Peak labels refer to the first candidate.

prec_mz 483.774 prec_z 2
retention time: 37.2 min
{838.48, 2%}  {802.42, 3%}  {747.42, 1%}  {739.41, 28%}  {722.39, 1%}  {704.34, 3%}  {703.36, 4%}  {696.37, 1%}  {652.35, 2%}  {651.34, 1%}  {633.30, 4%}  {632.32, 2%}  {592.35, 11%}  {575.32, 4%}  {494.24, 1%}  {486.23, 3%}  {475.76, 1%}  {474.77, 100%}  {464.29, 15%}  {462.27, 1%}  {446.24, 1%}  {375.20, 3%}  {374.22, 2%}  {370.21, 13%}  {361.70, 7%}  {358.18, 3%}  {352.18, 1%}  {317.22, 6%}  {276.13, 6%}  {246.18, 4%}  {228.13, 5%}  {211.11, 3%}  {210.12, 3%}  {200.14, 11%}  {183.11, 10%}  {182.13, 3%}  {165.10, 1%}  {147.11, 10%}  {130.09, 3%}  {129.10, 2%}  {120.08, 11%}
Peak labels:
147.11 → y1 +K
246.18 → y2 +V
317.22 → y3 +A
464.29 → y4 +F
592.35 → y5 +Q
739.41 → y6 +F
370.21 → y6²⁺
838.48 → y7 +V
228.13 → b2 +QV
375.20 → b3 +F
129.10 → y1-H2O
130.09 → y1-NH3
575.32 → y5-NH3
722.39 → y6-NH3
361.70 → y6-NH3²⁺
210.12 → b2-H2O
211.11 → b2-NH3
358.18 → b3-NH3
486.23 → b4-NH3
632.32 → b5-H2O
633.30 → b5-NH3
703.36 → b6-H2O
704.34 → b6-NH3
802.42 → b7-H2O
200.14 → a2
474.77 → parent-H2O²⁺
276.13 → FQ internal
446.24 → QFAV internal
494.24 → FQFA internal
120.08 → imm. F
Candidate: QVFQFAVK
ID confidence: very high
Bonds covered: 7 of 7
Order not fixed by the main ion series: none

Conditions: Recorded for this sample: run type: standard. Precursor fragmentation: HCD. Source: synthetic peptides.